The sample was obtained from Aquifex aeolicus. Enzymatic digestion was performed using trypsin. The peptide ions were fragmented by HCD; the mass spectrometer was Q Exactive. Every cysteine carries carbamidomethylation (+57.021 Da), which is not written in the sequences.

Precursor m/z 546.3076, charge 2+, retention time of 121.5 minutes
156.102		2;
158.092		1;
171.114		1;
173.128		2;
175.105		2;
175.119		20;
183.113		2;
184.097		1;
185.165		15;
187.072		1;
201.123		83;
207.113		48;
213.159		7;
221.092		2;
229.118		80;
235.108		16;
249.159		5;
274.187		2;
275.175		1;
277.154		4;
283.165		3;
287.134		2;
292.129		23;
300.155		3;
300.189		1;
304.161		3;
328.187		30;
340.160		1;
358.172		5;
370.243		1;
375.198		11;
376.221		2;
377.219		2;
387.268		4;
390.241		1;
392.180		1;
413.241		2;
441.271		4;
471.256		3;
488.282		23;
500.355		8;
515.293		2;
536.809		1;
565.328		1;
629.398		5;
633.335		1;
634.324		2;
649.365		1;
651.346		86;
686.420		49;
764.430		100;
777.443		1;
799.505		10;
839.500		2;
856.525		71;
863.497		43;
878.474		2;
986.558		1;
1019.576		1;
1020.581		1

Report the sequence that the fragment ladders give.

The precursor's neutral mass is 1090.601 Da, given m/z 546.3076 and charge 2+.

y series, C-terminal residue first, counted from water plus a proton (19.018):
y1 175.119: +156.101 = R
y2 304.161: +129.042 = E
y3 375.198: +71.037 = A
y4 488.282: +113.084 = L/I
y5 651.346: +163.064 = Y
y6 764.430: +113.084 = L/I
y7 863.497: +99.067 = V
From the final y ion to the whole peptide (MH+): 228.11 = a gap consistent with D + L/I, or E + V, or M + P

b series, N-terminal residue first, counted from a proton (1.007):
b2 229.118: +228.111 = a gap consistent with D + L/I, or E + V, or M + P
b3 328.187: +99.069 = V
b4 441.271: +113.084 = L/I

That gives [228.111]VLYLAER; these steps do not settle the rest. L = Leu or Ile.

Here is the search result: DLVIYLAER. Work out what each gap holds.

228.111: DL, 228.111 by calculation
Calculated mass 1090.602 Da; observed 1090.601 Da.

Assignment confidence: 99%
Fragment annotation: y1 = 175.119, y2 = 304.161, y3 = 375.198, y4 = 488.282, y5 = 651.346, y6 = 764.430, y7 = 863.497, b2 = 229.118, b3 = 328.187, b4 = 441.271, y1-NH3 = 158.092, y2-NH3 = 287.134, y3-NH3 = 358.172, y4-NH3 = 471.256, y5-H2O = 633.335, y5-NH3 = 634.324, a2 = 201.123, a3 = 300.189, int. LV-CO = 185.165, int. LV = 213.159, int. IY-CO = 249.159, int. IY = 277.154, int. VIY = 376.221, int. IYL = 390.241